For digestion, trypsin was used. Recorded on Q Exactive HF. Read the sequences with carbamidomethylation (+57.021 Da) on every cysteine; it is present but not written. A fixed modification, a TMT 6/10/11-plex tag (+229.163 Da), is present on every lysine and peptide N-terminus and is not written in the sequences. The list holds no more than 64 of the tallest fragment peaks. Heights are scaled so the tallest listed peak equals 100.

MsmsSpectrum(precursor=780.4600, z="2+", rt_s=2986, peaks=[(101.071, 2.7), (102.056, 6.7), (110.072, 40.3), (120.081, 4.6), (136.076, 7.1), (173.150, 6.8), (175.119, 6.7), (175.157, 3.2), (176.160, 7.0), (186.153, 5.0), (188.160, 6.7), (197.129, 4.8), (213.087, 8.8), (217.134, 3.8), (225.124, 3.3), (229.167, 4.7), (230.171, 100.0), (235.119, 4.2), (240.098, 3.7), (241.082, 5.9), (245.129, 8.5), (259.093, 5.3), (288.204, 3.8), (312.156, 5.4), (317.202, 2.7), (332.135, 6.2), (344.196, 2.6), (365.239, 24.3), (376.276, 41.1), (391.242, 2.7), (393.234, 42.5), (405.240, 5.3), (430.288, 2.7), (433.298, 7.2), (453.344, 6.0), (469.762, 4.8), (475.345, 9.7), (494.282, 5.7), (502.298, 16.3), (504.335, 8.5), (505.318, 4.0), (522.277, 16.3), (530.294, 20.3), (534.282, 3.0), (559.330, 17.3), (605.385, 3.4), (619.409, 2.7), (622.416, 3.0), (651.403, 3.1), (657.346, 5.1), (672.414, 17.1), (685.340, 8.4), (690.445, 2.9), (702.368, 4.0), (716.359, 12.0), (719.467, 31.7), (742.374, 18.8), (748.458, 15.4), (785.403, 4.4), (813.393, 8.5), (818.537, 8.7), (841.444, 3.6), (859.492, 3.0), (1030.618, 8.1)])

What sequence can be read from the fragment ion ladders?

The precursor, m/z 780.4600 with charge state 2+, has neutral mass 1558.905 Da.

Reading the y ions from the C-terminus, with water plus a proton (19.018) as the start:
y1 376.276: +357.258 = K(+229.16)
y2 475.345: +99.069 = V
y3 622.416: +147.071 = F
y4 719.467: +97.051 = P
y5 818.537: +99.070 = V
y7 1030.618: +212.081 = possibly D + P (order not shown)
Step from the final y ion to the whole peptide (MH+): 529.29 = possibly H + Y, or N + W, after taking off the terminal +229.16 (order not shown)

From the N-terminus, the b series, with one proton (1.007) as its origin:
b1 393.234: +392.227 = Y with the terminal +229.16
b2 530.294: +137.060 = H
b4 742.374: +212.080 = possibly D + P (order not shown)
b5 841.444: +99.070 = V

The steps fix YH[gap 212.080]VPFVK, where a mass stands for residues that they leave open.

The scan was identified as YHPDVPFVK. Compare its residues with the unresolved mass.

Gap 212.080 -> PD (212.080)
The whole peptide comes to 1558.891 Da, against 1558.905 measured.

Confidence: near certain
Labelled peaks: Imm-H 110.072, Imm-F 120.081, Imm-Y 136.076, internal VP 197.129, internal PD 213.087, internal PF-CO 217.134, intact tag 230.171, internal HP 235.119, internal PF 245.129, internal PDV 312.156, internal VPF 344.196, a1 365.239, y1 376.276, b1 393.234, y2 475.345, a2 502.298, b2 530.294, b7-H2O++ 534.282, y3-NH3 605.385, y3 622.416, y4 719.467, b4 742.374, y5 818.537, b5 841.444, y7 1030.618
Probably co-isolated: YEYQPFAGK, charge 2, m/z 780.93; its peaks: y2 433.298, y3 504.335, b2 522.277, y4 651.403, b3 685.340, y5 748.458